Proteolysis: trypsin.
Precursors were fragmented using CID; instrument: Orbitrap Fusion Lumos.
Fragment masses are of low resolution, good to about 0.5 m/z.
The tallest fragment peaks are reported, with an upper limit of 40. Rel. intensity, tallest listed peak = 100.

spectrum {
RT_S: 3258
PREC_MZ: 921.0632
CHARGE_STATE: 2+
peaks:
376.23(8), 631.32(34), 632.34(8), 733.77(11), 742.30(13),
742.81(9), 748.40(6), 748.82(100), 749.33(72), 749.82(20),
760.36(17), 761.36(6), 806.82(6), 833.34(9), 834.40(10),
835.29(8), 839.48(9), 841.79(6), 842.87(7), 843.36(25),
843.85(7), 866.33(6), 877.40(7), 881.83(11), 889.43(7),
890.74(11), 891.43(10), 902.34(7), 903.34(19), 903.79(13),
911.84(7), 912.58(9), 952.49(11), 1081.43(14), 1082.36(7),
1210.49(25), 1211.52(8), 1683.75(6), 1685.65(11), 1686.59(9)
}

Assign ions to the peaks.
y1+ = 376.23, y3+ = 631.32, y3+ isotope = 632.34, y4-H2O+ = 742.30, y8++ = 748.82, y4+ = 760.36, y4+ isotope = 761.36, b3+ = 839.48, y5+ = 889.43, prec-H2O++ = 911.84, b4+ = 952.49, b5+ = 1081.43, b5+ isotope = 1082.36, b6+ = 1210.49, b6+ isotope = 1211.52

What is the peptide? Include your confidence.
(tmt)-DK(tmt)HIEEVRK(tmt) (confidence 99%)

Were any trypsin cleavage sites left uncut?
No cut occurred after K2 and R8, so the count is 2.

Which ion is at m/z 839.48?
The signal at m/z 839.48 corresponds to b3+, namely the first 3 residues (DKH), charge 1+.

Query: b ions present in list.
b3, b4, b5 and b6.

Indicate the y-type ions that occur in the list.
y1, y3, y4, y5 and y8.